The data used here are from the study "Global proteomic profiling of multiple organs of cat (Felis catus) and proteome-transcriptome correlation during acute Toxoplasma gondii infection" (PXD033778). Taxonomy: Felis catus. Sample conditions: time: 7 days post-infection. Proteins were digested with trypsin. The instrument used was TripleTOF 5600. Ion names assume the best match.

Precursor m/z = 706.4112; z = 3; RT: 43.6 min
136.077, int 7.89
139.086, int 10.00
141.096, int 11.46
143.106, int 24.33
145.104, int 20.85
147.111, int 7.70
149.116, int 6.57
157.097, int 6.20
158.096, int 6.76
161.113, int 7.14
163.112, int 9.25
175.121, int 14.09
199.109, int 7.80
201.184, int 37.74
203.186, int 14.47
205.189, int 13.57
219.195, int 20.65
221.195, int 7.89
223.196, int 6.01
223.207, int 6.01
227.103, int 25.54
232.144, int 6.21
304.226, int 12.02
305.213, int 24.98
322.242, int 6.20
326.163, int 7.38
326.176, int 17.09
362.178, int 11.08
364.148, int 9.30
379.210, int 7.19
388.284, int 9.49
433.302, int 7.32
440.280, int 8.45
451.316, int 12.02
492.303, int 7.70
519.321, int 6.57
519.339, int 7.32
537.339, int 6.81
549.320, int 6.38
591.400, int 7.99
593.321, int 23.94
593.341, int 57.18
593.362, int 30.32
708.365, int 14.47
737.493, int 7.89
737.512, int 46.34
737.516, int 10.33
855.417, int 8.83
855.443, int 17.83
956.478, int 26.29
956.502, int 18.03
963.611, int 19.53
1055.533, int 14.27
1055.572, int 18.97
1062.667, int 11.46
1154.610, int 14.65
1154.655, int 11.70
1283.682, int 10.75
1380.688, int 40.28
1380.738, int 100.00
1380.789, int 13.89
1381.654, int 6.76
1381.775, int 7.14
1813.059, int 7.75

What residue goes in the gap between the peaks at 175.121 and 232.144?
Delta = 57.023; match: glycine (G) (residue mass 57.021).

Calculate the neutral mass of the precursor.
2116.212 Da, i.e. (m/z − 1.00728) × 3.

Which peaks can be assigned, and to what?
175.121 = y1 +R, 232.144 = y2 +G, 379.210 = y3 +F, 593.341 = y5 +TI, 708.365 = y6 +D, 855.443 = y7 +F, 956.478 = y8 +T, 1055.533 = y9 +V, 1154.610 = y10 +V, 1283.682 = y11 +E, 1380.738 = y12 +P, 737.512 = b1 +(itraq8)-K(itraq8), 963.611 = b3 +PE, 1062.667 = b4 +V, 362.178 = y3-NH3, 364.148 = int(TFD), 305.213 = intact tag

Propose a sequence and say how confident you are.
(itraq8)-K(itraq8)PEVVTFDTIFGR [99%]